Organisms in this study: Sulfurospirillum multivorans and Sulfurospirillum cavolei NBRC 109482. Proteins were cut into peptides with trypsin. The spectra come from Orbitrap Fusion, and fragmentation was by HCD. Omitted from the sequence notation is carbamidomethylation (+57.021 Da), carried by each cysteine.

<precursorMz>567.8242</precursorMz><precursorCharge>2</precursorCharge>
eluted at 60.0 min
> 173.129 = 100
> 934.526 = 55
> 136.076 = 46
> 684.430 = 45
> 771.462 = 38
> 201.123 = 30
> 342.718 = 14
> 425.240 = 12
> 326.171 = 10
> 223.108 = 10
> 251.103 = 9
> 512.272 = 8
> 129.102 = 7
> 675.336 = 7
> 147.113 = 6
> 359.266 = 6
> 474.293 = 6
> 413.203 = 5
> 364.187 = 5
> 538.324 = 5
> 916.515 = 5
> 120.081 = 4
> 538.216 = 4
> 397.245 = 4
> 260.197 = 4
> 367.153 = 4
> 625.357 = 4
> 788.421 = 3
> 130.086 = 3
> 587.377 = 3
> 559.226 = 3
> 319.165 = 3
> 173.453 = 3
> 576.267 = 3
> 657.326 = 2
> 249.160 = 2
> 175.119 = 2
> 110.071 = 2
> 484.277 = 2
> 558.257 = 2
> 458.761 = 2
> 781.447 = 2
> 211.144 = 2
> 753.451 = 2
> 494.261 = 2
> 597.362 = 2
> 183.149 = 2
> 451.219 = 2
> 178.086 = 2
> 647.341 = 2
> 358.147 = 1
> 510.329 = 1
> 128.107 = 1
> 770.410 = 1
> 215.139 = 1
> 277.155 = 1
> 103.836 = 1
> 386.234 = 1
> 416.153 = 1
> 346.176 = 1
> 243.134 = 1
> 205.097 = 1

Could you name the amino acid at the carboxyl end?
Lysine, symbol K.

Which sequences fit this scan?
#1 SLYSPLDVIK [0.99]

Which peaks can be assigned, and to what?
173.129 -> a_2, 934.526 -> y_8, 136.076 -> Y immonium, 684.430 -> y_6, 771.462 -> y_7, 201.123 -> b_2, 342.718 -> y_6++, 425.240 -> int(PLDV), 326.171 -> int(PLD), 223.108 -> int(YS-CO), 251.103 -> int(YS), 129.102 -> y_1-H2O, 147.113 -> y_1, 359.266 -> y_3, 474.293 -> y_4, 413.203 -> int(SPLD), 364.187 -> b_3, 538.324 -> int(PLDVI), 916.515 -> y_8-H2O, 260.197 -> y_2, 130.086 -> y_1-NH3, 587.377 -> y_5, 249.160 -> int(LY-CO), 458.761 -> y_8-H2O++, 211.144 -> int(PL), 753.451 -> y_7-H2O, 183.149 -> int(PL-CO), 451.219 -> b_4, 277.155 -> int(LY), 386.234 -> y_7++, 346.176 -> b_3-H2O

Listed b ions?
b2, b3 and b4.